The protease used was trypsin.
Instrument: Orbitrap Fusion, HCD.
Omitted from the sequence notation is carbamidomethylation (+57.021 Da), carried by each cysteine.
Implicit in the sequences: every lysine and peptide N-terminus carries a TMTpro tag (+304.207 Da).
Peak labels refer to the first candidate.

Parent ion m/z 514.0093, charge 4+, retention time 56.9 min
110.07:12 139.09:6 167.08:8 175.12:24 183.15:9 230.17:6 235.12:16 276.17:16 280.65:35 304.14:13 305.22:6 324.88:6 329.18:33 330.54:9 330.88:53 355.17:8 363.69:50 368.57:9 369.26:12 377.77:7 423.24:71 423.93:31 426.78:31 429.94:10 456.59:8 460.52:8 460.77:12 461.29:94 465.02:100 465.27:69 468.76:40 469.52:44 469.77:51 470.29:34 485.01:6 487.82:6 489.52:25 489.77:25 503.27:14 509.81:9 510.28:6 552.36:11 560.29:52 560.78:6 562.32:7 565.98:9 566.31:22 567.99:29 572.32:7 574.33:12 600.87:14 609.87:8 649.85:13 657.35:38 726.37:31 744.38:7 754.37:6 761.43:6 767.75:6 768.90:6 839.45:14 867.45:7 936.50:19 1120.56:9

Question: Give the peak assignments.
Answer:
* 175.12 = y1+ +R
* 276.17 = y2+ +T
* 423.24 = y3+ +F
* 560.29 = y4+ +H
* 280.65 = y4++
* 657.35 = y5+ +P
* 329.18 = y5++
* 369.26 = b1++ +K
* 426.78 = b2++ +D
* 510.28 = b3++ +S(ph)
* 726.37 = y6-H3PO4+
* 363.69 = y6-H3PO4++
* 839.45 = y7-H3PO4+
* 936.50 = y8-H3PO4+
* 468.76 = y8-H3PO4++
* 461.29 = b3-H3PO4++
* 509.81 = b4-H3PO4++
* 649.85 = b6-H3PO4++
* 489.52 = precursor-H3PO4++++
* 235.12 = internal-PH
* 110.07 = imm(H)
* 305.22 = tag ion
* 489.77 = precursor-H3PO4++++ 13C

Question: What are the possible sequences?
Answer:
1. KDS(ph)PIS(ph)PHFTR | 99%